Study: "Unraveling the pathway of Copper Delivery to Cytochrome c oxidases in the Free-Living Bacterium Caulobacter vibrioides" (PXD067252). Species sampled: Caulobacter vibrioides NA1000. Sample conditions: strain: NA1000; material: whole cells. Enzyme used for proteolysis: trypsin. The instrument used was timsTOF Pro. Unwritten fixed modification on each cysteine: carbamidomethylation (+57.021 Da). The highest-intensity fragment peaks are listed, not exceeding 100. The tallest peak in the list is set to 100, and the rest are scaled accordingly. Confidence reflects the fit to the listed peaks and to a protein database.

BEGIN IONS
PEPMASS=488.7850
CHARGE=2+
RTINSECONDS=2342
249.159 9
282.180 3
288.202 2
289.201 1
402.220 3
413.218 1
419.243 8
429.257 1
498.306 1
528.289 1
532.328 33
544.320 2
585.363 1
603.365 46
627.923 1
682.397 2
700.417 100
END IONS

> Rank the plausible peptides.
YIPALMLR
Posterior probability: 99%

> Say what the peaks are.
- 288.202: y2
- 419.243: y3
- 532.328: y4
- 603.365: y5
- 700.417: y6
- 402.220: y3-NH3
- 249.159: a2
- 282.180: int(IPA)

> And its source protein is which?
Glycosyl transferase family protein (CCNA_00502, A0A0H3C700), residues 184 to 191.

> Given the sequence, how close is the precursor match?
The deviation from the calculated m/z of 488.7861 is -2.2 ppm.

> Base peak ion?
The signal at m/z 700.417 corresponds to y6, namely the last 6 residues (PALMLR), charge 1+.

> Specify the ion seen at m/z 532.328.
m/z 532.328 is y4: the last 4 residues (LMLR), charge 1+.